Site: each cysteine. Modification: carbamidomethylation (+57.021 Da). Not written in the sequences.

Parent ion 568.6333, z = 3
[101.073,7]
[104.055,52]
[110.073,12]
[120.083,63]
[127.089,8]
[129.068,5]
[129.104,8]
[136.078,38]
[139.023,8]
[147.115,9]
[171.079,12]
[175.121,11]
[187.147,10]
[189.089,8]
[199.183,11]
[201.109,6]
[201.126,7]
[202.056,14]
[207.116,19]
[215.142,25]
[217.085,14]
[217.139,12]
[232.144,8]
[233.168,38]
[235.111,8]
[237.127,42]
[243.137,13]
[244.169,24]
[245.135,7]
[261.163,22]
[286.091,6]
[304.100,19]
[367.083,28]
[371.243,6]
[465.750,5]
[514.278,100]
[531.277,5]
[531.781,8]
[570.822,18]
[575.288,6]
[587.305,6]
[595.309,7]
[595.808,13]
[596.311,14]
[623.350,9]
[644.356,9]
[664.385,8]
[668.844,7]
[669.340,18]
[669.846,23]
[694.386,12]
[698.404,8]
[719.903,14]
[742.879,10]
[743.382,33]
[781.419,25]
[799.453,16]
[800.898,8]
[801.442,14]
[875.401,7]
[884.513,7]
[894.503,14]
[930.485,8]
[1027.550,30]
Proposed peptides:
1. GDMLFLPMGENKPVR, very strong
PTMs: none
Precursor mass error: +14.4 ppm
Explained intensity: 32%
Bonds covered: 8 of 14
Order not fixed by the main ion series: G1-M3, G9-K12, P13-V14
Matched peaks: 104.06 -> M immonium | 120.08 -> F immonium | 175.12 -> y1 | 286.09 -> b3-H2O | 304.10 -> b3 | 371.24 -> y3 | 465.75 -> y8^2 | 514.28 -> y9^2 | 570.82 -> y10^2 | 644.36 -> y11^2 | 799.45 -> y7 | 1027.55 -> y9

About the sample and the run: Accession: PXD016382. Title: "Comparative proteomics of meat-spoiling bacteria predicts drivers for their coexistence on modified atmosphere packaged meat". Sample details: material: bacterial cells; medium: meat simulation medium; time: exponential growth phase. Digestion: trypsin. Setup: Q Exactive HF-X, HCD.